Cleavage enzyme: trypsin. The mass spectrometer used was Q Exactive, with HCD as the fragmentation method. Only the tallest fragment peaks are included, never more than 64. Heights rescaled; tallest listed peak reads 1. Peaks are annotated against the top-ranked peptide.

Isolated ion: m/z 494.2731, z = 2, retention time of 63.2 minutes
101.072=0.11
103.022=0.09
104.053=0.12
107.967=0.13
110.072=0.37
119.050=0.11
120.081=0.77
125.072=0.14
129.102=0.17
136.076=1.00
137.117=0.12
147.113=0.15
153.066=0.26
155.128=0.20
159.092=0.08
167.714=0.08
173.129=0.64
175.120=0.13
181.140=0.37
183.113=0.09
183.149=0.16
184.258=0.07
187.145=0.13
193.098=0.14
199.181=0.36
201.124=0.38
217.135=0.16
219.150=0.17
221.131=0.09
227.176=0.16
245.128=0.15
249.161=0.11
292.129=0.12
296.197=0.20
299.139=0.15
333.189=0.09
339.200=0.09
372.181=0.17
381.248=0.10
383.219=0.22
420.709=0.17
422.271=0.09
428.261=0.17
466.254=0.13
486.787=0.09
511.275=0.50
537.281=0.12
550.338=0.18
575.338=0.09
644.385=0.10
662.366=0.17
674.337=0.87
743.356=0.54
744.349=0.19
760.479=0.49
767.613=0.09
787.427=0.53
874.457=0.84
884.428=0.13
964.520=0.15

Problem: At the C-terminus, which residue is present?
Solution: R = arginine.

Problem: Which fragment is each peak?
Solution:
- 181.140: y1 +R[+6.0201]
- 383.219: y3 +AM
- 511.275: y4 +Q
- 674.337: y5 +Y
- 787.427: y6 +L
- 874.457: y7 +S
- 201.124: b2 +LS
- 183.113: b2-18
- 296.197: b3-18
- 173.129: a2
- 292.129: int(YQ)
- 101.072: immonium Q
- 104.053: immonium M
- 136.076: immonium Y

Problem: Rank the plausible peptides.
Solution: LSLYQAMR[+6.0201] (0.99)